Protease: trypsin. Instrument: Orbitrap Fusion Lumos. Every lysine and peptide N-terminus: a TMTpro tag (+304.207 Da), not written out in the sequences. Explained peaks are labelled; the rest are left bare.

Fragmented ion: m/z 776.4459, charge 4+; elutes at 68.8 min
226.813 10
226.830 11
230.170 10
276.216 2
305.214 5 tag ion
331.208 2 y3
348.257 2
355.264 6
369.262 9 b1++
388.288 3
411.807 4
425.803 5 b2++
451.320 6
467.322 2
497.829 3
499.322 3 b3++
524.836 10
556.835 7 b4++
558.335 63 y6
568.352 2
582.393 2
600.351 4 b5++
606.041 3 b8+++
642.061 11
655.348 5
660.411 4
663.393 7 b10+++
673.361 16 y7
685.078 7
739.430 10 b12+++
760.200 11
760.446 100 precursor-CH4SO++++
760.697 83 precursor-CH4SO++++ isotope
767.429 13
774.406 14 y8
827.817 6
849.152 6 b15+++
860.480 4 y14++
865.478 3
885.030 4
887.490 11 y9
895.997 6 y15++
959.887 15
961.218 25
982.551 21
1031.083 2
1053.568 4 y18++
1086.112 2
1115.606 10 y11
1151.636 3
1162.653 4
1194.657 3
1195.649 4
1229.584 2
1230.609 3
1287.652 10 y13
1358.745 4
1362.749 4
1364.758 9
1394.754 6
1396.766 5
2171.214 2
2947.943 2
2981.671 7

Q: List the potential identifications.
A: KLM[Oxidation]DSIAKGDEVLTN[Deamidated]GGLVGR - 99%

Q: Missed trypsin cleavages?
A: 2, located after K1 and K8.